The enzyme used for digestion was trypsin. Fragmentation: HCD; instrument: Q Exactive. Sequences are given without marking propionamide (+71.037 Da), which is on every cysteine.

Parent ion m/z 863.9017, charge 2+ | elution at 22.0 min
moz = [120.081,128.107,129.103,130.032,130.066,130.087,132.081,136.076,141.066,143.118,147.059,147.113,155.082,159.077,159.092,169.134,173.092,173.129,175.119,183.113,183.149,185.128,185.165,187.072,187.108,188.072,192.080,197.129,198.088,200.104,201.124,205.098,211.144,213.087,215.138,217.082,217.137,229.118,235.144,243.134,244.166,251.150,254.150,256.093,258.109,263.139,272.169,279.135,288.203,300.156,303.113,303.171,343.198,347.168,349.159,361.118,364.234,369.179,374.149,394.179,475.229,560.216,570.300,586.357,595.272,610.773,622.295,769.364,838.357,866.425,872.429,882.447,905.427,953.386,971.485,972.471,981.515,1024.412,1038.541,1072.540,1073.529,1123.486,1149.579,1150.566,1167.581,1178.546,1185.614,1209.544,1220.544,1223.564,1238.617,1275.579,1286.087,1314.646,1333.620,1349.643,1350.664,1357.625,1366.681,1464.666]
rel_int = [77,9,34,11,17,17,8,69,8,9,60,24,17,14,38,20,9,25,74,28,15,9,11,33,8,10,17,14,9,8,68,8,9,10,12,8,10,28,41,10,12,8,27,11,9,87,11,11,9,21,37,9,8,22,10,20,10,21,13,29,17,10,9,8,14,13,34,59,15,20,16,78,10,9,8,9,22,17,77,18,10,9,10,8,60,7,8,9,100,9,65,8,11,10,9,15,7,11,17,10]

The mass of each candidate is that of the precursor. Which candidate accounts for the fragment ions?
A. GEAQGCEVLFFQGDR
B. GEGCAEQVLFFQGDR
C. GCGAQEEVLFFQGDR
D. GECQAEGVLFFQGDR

D.

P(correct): 90%
What each peak is:
- y7, 882.447
- Imm-F, 120.081
- y9, 1038.541
- y1, 175.119
- y11, 1238.617
- y10, 1167.581
- y6, 769.364
- y5, 622.295
- b2, 187.072
- y3, 347.168
- y8, 981.515
- b3, 361.118
- y12, 1366.681
- y4, 475.229
- y12-NH3, 1349.643
- a2, 159.077
- internal-CQA, 374.149
- b5, 560.216
- y10-H2O, 1149.579
- internal-AEG, 258.109